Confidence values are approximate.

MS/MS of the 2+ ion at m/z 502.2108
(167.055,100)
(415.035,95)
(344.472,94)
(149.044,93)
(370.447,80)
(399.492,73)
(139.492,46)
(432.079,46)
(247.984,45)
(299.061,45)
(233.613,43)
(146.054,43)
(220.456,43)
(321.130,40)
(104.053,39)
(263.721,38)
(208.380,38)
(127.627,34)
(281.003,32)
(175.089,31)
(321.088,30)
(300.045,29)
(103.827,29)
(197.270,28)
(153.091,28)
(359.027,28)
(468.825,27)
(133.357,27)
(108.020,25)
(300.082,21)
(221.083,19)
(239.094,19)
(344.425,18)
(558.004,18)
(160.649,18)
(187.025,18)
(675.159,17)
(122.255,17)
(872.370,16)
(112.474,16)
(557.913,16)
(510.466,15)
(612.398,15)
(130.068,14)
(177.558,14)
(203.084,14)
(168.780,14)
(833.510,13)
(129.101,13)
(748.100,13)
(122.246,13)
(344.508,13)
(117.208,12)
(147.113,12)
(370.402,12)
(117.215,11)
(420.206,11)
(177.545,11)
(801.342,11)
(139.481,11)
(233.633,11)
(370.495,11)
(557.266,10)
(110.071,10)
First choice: MADEHGTDK
Match confidence: 0.90
Chemical formula: C39H62N12O17S; Intensity explained: 9%; Cleavages seen: 5 of 8; Protein match: Glycerol-3-phosphate acyltransferase (plsB, P58130); Protein positions: 176-184; Order taken from the database: D3-E4, G6-D8
Fragment matches: Imm-M at 104.05, Imm-H at 110.07, y1-H2O at 129.10, y1 at 147.11, a2 at 175.09, b2 at 203.08, y4 at 420.21, y5 at 557.27, y7 at 801.34, y8 at 872.37

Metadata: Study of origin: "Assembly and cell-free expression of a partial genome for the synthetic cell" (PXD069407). Digestion enzyme: trypsin. The mass spectrometer used for acquisition was Q Exactive.